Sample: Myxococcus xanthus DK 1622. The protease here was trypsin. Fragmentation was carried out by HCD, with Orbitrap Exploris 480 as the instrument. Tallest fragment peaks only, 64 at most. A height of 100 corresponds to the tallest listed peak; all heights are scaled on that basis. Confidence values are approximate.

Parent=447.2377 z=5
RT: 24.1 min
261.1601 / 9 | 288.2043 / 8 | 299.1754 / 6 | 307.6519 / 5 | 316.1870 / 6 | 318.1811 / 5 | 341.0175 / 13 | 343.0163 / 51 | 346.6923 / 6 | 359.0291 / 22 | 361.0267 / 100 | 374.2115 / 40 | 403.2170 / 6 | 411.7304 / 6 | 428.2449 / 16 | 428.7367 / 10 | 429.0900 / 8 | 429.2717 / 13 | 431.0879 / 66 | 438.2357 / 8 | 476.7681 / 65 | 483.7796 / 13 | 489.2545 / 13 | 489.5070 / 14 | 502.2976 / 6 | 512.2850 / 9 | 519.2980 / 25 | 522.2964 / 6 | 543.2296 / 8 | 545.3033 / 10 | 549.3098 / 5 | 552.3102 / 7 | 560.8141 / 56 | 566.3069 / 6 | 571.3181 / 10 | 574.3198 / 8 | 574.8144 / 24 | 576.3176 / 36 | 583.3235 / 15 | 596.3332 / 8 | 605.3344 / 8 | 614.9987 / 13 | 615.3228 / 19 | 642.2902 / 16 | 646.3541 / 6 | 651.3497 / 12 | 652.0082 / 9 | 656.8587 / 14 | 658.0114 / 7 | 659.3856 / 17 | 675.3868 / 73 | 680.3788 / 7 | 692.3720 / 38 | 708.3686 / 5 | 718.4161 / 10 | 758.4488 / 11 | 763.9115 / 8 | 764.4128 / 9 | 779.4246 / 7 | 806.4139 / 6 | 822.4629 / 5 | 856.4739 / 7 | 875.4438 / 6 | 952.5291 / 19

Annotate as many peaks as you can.
659.3856 → y5
758.4488 → y6 +V
299.1754 → y7+++ +H
483.7796 → y8++ +A
519.2980 → y9++ +A
583.3235 → y10++ +Q
656.8587 → y11++ +F
438.2357 → y11+++
763.9115 → y13++ +DV
552.3102 → y14+++ +K
856.4739 → y15++ +G
571.3181 → y15+++
614.9987 → y16+++ +M
658.0114 → y17+++ +E
261.1601 → b2 +FI
574.3198 → y10-H2O++
574.8144 → y10-NH3++
764.4128 → y13++ isotope

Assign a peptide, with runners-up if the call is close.
FIEMGKDVFQAAHVNELKR (prob. 99%)

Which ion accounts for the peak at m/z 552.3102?
What appears at m/z 552.3102 is y14+++, namely the last 14 residues (KDVFQAAHVNELKR), charge 3+.

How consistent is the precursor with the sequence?
The theoretical m/z is 447.2377, which gives an error of 0.0 ppm.

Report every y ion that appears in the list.
y5, y6, y7, y8, y9, y10, y11, y13, y14, y15, y16 and y17.